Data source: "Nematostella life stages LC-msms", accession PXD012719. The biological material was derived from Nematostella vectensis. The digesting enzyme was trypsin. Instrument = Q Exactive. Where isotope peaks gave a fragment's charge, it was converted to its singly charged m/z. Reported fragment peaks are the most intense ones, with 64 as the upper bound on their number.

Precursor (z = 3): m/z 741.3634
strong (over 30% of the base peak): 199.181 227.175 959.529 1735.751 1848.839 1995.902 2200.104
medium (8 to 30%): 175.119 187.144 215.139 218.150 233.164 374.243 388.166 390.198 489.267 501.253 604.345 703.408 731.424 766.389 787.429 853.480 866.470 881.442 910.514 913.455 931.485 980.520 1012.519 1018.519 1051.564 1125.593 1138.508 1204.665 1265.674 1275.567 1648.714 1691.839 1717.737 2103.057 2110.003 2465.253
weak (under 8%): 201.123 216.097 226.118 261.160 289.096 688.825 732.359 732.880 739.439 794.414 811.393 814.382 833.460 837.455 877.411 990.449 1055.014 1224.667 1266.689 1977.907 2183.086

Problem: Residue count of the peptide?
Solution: Residues: 21.

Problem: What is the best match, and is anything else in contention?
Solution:
1) LLFLSSQASHSSSMQEVGDAK | 99%

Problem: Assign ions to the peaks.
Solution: 218.150 (y2); 390.198 (y4); 489.267 (y5); 877.411 (y8); 1138.508 (y11); 1275.567 (y12); 1648.714 (y16); 1735.751 (y17); 1848.839 (y18); 1995.902 (y19); 227.175 (b2); 374.243 (b3); 201.123 (y2-NH3); 1717.737 (y17-H2O); 1977.907 (y19-H2O); 199.181 (a2); 216.097 (int(SQ)); 233.164 (int(LF-CO)); 261.160 (int(LF))

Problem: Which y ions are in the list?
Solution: y2, y4, y5, y8, y11, y12, y16, y17, y18 and y19.

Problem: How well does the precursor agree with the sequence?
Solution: The calculated m/z comes out at 741.3634, for an error of -0.1 ppm.